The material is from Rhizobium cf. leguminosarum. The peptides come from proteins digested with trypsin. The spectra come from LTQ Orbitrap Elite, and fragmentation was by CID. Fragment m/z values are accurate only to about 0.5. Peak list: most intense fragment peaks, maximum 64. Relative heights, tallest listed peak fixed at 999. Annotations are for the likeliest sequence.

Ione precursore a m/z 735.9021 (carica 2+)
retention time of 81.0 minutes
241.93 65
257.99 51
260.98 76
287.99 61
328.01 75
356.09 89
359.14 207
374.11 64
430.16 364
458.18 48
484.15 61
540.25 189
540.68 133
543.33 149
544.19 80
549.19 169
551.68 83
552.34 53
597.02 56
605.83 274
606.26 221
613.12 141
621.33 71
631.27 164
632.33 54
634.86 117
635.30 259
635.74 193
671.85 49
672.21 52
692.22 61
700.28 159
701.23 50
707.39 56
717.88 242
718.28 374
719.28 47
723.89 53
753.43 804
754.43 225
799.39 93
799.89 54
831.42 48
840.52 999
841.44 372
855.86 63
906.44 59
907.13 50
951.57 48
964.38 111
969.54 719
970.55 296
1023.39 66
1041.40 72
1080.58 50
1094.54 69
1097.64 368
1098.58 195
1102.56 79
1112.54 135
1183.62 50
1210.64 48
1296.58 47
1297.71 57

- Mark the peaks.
  359.14 is y3 +AIR, 430.16 is y4 +A, 543.33 is y5 +L, 753.43 is y7 +PI, 840.52 is y8 +S, 969.54 is y9 +E, 1097.64 is y10 +Q, 549.19 is y10²⁺, 1210.64 is y11 +I, 605.83 is y11²⁺, 260.98 is b2 +EM, 374.11 is b3 +I, 631.27 is b5 +QE, 718.28 is b6 +S, 1041.40 is b9 +PIL, 1112.54 is b10 +A, 1183.62 is b11 +A, 1296.58 is b12 +I, 951.57 is y9-H2O, 1080.58 is y10-NH3, 540.25 is y10-H2O²⁺, 356.09 is b3-H2O, 484.15 is b4-H2O, 613.12 is b5-H2O, 700.28 is b6-H2O, 1023.39 is b9-H2O, 1094.54 is b10-H2O, 632.33 is b5 isotope, 719.28 is b6 isotope, 754.43 is y7 isotope, 841.44 is y8 isotope, 970.55 is y9 isotope, 1098.58 is y10 isotope

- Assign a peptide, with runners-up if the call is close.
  {"EMIQESPILAAIR": 0.99}

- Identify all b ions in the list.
  b2, b3, b5, b6, b9, b10, b11 and b12.

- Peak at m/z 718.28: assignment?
  The peak at m/z 718.28 is assigned to b6, which represents the first 6 residues (EMIQES), charge 1+.

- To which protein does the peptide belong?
  Chaperone protein HtpG (htpG, A0AAE2MQX2, Rhizobium leguminosarum), residues 337 to 349 (other genes whose proteins hold it: 1).